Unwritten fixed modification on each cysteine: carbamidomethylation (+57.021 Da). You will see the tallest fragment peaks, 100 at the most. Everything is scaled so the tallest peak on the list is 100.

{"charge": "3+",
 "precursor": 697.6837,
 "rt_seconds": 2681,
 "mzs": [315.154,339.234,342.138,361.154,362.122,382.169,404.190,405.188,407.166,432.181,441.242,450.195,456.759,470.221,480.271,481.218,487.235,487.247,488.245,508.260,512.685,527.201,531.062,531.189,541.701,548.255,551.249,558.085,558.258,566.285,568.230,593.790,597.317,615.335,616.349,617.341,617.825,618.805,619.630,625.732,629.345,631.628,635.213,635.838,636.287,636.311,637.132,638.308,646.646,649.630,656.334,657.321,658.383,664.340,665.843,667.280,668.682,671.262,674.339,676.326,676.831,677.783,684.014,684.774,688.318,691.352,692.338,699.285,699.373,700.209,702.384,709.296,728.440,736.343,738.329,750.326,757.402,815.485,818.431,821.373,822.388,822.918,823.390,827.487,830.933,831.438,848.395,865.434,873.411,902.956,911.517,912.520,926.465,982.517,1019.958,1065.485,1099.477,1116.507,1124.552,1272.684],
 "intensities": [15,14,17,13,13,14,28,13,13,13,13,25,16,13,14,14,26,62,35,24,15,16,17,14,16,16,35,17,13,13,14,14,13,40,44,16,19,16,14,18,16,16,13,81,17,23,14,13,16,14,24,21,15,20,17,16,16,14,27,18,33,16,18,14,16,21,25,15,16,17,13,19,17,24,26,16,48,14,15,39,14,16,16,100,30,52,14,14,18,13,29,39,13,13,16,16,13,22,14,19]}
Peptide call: ANTYFLE(-18.01)PNTMVLKPNEK [uncertain, 40%]
Ions assigned: 339.234 [int(LKP)] | 432.181 [b4-H2O] | 450.195 [b4] | 470.221 [y4-NH3] | 487.247 [y4] | 615.335 [y5] | 635.838 [y11++] | 656.334 [int(PNTMVL)] | 691.352 [y12++] | 692.338 [b6-H2O] | 821.373 [b7] | 827.487 [y7] | 902.956 [y15++]

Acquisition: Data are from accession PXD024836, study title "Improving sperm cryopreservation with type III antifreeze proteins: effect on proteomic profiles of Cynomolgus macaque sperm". Proteolysis: trypsin. These spectra were measured on timsTOF Pro.